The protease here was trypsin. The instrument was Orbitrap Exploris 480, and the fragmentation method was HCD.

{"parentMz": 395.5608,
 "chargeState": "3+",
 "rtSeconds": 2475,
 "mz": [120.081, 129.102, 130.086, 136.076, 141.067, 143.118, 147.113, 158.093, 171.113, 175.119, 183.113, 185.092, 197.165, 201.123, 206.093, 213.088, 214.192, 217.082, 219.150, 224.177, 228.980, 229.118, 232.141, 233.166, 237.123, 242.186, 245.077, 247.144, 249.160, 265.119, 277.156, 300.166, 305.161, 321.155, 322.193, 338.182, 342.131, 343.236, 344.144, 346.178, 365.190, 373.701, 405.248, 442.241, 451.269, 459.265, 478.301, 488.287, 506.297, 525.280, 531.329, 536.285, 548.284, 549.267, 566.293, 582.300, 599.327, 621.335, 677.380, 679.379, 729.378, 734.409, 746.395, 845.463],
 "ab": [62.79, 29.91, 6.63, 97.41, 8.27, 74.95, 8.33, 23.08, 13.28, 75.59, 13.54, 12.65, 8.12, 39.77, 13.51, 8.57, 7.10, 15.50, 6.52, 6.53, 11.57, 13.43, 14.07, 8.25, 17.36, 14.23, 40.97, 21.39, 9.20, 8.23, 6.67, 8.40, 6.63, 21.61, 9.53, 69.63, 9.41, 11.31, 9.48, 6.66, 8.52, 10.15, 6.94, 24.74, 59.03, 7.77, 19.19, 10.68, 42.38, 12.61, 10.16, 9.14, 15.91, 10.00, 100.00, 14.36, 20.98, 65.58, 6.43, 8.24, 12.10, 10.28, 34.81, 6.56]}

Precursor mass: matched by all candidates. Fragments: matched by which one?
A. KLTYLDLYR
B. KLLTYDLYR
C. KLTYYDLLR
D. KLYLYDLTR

A: KLTYLDLYR.

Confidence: 99%
Interpreted peaks: 566.29 y4, 136.08 imm. Y, 175.12 y1, 338.18 y2, 451.27 y3, 506.30 b4, 201.12 int. LD-CO, 158.09 y1-NH3, 321.16 y2-NH3, 478.30 a4, 237.12 int. TY-CO, 548.28 y4-H2O, 242.19 b2, 229.12 int. LD, 343.24 b3, 488.29 b4-H2O, 734.41 b6, 549.27 y4-NH3, 249.16 int. YL-CO, 679.38 y5, 265.12 int. TY, 214.19 a2, 277.16 int. YL, 224.18 b2-H2O